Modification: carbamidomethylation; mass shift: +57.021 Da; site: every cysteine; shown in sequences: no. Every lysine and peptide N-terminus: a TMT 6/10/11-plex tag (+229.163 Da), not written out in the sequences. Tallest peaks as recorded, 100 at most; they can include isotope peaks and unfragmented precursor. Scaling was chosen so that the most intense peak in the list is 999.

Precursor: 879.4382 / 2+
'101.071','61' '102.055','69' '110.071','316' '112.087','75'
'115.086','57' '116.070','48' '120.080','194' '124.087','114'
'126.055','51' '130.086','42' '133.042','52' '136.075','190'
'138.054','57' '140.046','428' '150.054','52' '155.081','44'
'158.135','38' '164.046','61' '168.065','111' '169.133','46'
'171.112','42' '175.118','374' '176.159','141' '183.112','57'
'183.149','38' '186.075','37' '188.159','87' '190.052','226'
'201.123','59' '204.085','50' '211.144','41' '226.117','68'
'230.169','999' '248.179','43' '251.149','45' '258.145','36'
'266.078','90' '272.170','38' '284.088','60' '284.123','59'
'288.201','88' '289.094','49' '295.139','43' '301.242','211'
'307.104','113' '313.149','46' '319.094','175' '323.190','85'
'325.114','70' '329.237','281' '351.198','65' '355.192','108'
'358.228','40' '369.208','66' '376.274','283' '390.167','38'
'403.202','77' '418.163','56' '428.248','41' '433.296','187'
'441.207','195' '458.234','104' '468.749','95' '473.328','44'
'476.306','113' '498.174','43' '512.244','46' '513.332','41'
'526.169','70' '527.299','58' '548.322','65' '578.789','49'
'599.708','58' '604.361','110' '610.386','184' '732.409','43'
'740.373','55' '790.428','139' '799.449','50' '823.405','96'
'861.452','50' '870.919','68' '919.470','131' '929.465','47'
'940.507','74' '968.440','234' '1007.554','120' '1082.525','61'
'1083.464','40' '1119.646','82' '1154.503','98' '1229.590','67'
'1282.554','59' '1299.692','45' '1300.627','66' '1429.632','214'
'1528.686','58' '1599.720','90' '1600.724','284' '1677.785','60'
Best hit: VFQADEYFAPGER
Chance of being right: 0.99
Not ruled out: -
Mods: only the fixed ones | Monoisotopic mass: 1756.8623 Da | Cleavages seen: 10 of 12 | Protein match: Uncharacterized protein (NEMVEDRAFT_v1g197457, A7RI46) | Position in protein: 278-290 | Taxon: Nematostella vectensis | Neutral mass: 1756.862 Da | Residues whose order the peaks leave open: P10-E12
Identified fragments:
- y1, 175.118
- y4, 458.234
- y8, 968.440
- y9, 1083.464
- y10, 1154.503
- y11, 1282.554
- y12, 1429.632
- b1, 329.237
- b2, 476.306
- b3, 604.361
- b5, 790.428
- b6, 919.470
- b7, 1082.525
- b8, 1229.590
- b9, 1300.627
- y4-NH3, 441.207
- y5-NH3, 512.244
- a1, 301.242
- p-NH3(2+), 870.919
- int. APG, 226.117
- int. PGE, 284.123
- immonium Q, 101.071
- immonium E, 102.055
- immonium R-NH3, 112.087
- immonium F, 120.080
- immonium Y, 136.075
- cleaved tag, 230.169

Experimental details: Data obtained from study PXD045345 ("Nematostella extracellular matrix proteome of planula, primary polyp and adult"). The biological material was derived from Nematostella vectensis. Sample details: material: decellularized mesoglea (extracellular matrix). For digestion, trypsin was used. The peptides were measured on Q Exactive.